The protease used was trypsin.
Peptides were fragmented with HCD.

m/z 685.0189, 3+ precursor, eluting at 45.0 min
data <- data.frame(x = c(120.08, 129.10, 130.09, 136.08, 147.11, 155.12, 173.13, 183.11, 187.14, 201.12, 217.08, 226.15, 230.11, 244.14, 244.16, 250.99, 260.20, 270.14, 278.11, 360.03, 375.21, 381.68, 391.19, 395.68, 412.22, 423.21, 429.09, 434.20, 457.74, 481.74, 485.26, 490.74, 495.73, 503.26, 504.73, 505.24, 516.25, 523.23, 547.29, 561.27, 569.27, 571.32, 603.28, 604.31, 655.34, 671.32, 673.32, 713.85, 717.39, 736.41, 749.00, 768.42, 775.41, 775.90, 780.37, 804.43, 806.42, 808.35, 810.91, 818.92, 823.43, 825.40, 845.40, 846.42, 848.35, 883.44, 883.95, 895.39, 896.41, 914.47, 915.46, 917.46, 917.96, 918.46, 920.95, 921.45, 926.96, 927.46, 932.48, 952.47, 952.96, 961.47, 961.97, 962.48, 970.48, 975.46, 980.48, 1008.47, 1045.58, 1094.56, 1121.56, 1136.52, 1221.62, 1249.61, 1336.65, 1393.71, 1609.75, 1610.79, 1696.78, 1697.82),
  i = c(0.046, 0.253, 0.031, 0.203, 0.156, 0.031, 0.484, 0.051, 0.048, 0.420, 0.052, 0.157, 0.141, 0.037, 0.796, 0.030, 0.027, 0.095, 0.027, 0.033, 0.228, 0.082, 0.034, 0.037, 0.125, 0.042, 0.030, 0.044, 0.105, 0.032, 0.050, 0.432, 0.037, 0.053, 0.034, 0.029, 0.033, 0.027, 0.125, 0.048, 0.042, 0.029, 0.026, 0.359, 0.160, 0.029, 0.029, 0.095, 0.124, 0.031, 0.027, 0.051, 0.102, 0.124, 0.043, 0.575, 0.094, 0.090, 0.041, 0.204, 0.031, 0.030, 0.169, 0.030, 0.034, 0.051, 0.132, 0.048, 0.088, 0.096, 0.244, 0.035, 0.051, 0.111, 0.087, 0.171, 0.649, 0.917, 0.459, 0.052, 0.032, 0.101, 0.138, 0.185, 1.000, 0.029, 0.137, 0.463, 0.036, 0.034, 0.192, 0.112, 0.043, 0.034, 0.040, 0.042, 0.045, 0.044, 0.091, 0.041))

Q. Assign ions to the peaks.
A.
147.11: y1 +K
244.16: y2 +P
375.21: y3 +M
503.26: y4 +Q
604.31: y5 +T
717.39: y6 +L
804.43: y7 +S
932.48: y8 +Q
775.41: y13 2+
818.92: y14 2+ +S
883.44: y15 2+ +E
926.96: y16 2+ +S
970.48: y17 2+ +S
201.12: b2 +IS
845.40: b8
423.21: b8 2+
1008.47: b9 +Y
504.73: b9 2+
1121.56: b10 +I
561.27: b10 2+
1249.61: b11 +Q
1336.65: b12 +S
129.10: y1-H2O
130.09: y1-NH3
226.15: y2-H2O
914.47: y8-H2O
915.46: y8-NH3
457.74: y8-H2O 2+
917.96: y16-H2O 2+
918.46: y16-NH3 2+
961.47: y17-H2O 2+
961.97: y17-NH3 2+
183.11: b2-H2O
270.14: b3-H2O
495.73: b9-H2O 2+
173.13: a2
980.48: a9
1221.62: a11
217.08: int SE
230.11: int TQ
278.11: int NY
391.19: int NYI
136.08: immonium Y
927.46: y16 2+ isotope

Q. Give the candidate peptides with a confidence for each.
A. ISSESARNYIQSLTQMPK
Conf.: confident
Other contenders: none in contention

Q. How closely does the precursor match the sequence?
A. The calculated value is m/z 685.0176, and the resulting error is +1.9 ppm.